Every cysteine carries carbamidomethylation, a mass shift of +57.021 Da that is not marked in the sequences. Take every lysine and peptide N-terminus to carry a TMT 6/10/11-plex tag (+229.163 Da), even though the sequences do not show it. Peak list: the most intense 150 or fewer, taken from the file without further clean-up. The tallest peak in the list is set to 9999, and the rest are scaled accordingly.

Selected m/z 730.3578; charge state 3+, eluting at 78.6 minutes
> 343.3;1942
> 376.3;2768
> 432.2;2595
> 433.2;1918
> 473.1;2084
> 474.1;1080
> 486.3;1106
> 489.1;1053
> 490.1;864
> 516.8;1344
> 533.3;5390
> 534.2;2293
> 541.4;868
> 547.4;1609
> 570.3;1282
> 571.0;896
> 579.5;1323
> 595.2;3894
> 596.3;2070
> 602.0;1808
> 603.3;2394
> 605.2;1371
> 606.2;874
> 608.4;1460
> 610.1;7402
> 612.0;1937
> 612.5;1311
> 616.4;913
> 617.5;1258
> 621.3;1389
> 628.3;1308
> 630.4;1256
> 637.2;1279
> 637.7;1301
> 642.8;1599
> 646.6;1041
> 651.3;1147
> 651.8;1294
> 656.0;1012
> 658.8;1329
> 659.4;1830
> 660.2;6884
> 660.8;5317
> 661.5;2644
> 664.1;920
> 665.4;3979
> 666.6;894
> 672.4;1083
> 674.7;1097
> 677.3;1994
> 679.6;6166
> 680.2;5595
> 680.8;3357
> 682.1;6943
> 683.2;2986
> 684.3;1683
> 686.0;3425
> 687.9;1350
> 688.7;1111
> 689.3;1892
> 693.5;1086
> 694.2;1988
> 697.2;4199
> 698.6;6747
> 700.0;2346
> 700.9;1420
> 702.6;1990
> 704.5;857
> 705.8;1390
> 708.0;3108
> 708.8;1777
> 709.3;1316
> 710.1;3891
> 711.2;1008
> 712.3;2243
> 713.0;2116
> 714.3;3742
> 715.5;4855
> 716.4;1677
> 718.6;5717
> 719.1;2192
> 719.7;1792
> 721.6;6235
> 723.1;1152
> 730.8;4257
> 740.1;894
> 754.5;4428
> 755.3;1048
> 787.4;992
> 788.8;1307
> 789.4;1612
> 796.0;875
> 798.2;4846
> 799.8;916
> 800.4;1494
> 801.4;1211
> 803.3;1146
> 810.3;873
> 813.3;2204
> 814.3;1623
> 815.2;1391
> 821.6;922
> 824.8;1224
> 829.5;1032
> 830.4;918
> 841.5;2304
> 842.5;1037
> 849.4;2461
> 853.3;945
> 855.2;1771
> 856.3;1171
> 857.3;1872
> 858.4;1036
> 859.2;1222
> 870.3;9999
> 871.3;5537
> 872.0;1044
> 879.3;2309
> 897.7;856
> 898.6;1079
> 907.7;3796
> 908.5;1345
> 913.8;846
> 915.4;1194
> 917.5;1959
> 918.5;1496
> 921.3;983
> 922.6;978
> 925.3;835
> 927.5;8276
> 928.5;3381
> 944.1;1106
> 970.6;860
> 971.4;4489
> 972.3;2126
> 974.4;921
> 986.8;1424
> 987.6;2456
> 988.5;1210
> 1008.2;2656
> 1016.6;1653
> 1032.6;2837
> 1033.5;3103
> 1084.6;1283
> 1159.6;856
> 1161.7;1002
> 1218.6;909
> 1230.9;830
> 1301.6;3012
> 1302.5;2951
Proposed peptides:
1) LPTGVGYDWTGMSYQER, probability 99%
Modified residues: only the fixed ones
Error: +2.5 ppm
Explained intensity: 27%
Cleavages seen: 13 of 16
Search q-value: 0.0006
Species: Escherichia coli
Observed mass: 2188.052 Da
Stretches of unproven order: P2-T3, G4-V5, Q15-E16
Matched peaks:
870.3,y7
610.1,b9(2+)
682.1,y5
660.2,b10(2+)
718.6,y11(2+)
871.3,y7 13C
798.2,b13(2+)
971.4,y8
754.5,b6 or b12(2+)
697.2,b5
595.2,y4
683.2,y5 13C
1032.6,b8
1008.2,b16(2+)
432.2,y3
813.3,y6
972.3,y8 13C
917.5,b7
343.3,b1
516.8,b8(2+)
824.8,y14(2+)
486.3,y8(2+)
1218.6,b9
541.4,b3

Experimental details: Organism of origin: Escherichia coli. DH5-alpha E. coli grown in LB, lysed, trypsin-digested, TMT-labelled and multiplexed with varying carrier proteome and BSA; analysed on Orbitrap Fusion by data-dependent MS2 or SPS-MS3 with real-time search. Sample details: strain: DH5-alpha; material: cell lysate digest; medium: LB broth. The proteins had been digested by trypsin. Precursors were fragmented using CID; instrument: Orbitrap Fusion. Fragment tolerance: 0.5 m/z.